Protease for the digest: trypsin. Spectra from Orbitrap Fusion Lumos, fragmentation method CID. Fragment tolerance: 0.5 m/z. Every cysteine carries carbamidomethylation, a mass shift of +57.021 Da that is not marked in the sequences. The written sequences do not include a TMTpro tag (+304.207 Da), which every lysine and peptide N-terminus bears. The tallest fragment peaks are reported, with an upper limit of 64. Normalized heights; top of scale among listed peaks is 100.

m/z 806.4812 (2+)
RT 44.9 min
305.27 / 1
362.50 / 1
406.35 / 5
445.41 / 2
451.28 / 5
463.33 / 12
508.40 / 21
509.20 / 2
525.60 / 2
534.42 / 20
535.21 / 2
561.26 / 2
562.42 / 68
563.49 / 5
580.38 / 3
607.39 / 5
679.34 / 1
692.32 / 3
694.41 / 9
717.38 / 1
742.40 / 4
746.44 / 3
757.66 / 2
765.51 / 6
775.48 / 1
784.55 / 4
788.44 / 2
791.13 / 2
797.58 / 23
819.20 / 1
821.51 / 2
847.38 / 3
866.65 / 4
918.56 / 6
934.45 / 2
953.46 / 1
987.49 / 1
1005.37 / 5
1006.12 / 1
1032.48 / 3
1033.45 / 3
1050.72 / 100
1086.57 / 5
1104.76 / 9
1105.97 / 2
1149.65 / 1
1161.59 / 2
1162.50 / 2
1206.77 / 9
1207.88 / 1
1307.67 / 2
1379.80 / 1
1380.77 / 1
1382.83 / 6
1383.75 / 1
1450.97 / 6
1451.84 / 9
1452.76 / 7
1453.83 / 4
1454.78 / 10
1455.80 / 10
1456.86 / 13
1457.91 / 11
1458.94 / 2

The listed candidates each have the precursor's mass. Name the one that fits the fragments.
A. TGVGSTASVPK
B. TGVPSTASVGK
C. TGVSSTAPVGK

B = TGVPSTASVGK. The matched b and y ions number 9 for A, 20 for B and 14 for C.

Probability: 0.99
Peak annotations:
1050.72: y8
562.42: b3
797.58: parent-18(2+)
508.40: y2
534.42: a3
463.33: b2
1104.76: b9
694.41: y4
1206.77: y10
765.51: y5
918.56: b7
563.49: b3 M+1
1086.57: b9-18
406.35: b1
607.39: y3
451.28: y1
866.65: y6
746.44: b5
509.20: y2 M+1
1207.88: y10 M+1